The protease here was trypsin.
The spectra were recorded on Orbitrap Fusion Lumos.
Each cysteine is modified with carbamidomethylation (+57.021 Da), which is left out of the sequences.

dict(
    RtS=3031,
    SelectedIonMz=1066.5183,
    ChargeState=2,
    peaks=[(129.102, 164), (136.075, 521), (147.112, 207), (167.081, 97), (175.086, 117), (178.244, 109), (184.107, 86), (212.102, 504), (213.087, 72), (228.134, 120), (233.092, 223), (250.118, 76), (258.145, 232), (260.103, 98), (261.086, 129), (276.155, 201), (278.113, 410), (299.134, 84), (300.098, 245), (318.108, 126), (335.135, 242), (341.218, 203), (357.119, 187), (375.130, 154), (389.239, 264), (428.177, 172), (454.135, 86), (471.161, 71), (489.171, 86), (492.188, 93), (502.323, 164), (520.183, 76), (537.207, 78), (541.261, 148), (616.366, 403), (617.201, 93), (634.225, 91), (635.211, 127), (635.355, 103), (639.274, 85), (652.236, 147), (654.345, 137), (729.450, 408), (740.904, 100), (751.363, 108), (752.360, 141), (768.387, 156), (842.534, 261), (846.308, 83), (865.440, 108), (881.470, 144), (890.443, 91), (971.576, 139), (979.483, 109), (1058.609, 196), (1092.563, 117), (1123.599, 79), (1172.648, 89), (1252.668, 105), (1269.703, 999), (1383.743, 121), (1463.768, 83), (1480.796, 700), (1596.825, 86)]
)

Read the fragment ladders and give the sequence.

At charge 2+, a precursor m/z of 1066.5183 gives a neutral mass of 2131.022 Da.

y series from the C-terminal end, starting value H2O + H+ (19.018):
y1 147.112: +128.094 = K
y2 276.155: +129.043 = E
y3 389.239: +113.084 = L/I
y4 502.323: +113.084 = L/I
y5 616.366: +114.043 = N
y6 729.450: +113.084 = L/I
y7 842.534: +113.084 = L/I
y8 971.576: +129.042 = E
y9 1058.609: +87.033 = S
y10 1172.648: +114.039 = N
y11 1269.703: +97.055 = P
y12 1383.743: +114.040 = N
y13 1480.796: +97.053 = P
Final y -> MH+: 651.23 = an unassigned stretch

b ladder, starting at 1.007 for a proton, read from the N-terminus:
b2 278.113: +277.106 = a gap (could be N + Y, in either order)
b3 335.135: +57.022 = G
b? 537.207: +202.072 = a gap (could be A + M, or D + S, in either order)
b? 652.236: +115.029 = D

That gives <277.106>G<202.072>DPNPNSELLNLLEK; these steps do not settle the rest. L = Leu or Ile.

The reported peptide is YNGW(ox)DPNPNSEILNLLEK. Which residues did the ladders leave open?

YN accounts for the 277.106 gap (calc. 277.106).
W(ox) accounts for the 202.072 gap (calc. 202.074).
Its calculated mass is 2131.022 Da, and the precursor gives 2131.022.

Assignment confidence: 90%
Peak assignments: 129.102 = y1-H2O; 136.075 = immonium Y; 147.112 = y1; 184.107 = internal-PN-CO; 212.102 = internal-PN; 213.087 = internal-DP; 228.134 = internal-LN; 250.118 = a2; 258.145 = y2-H2O; 260.103 = b2-H2O; 261.086 = b2-NH3; 276.155 = y2; 278.113 = b2; 299.134 = internal-PNS; 318.108 = b3-NH3; 335.135 = b3; 341.218 = internal-ILN; 375.130 = internal-GW(ox)D; 389.239 = y3; 428.177 = internal-PNSE; 489.171 = internal-NGW(ox)D; 502.323 = y4; 520.183 = b4-NH3; 537.207 = b4; 541.261 = internal-PNSEI; 616.366 = y5; 634.225 = b5-H2O; 635.211 = b5-NH3; 635.355 = y11++; 639.274 = internal-PNPNSE; 652.236 = b5; 654.345 = internal-PNSEIL; 729.450 = y6; 740.904 = y13++; 842.534 = y7; 846.308 = b7-NH3; 890.443 = y15-H2O++; 971.576 = y8; 1058.609 = y9; 1172.648 = y10; 1252.668 = y11-NH3; 1269.703 = y11; 1383.743 = y12; 1463.768 = y13-NH3; 1480.796 = y13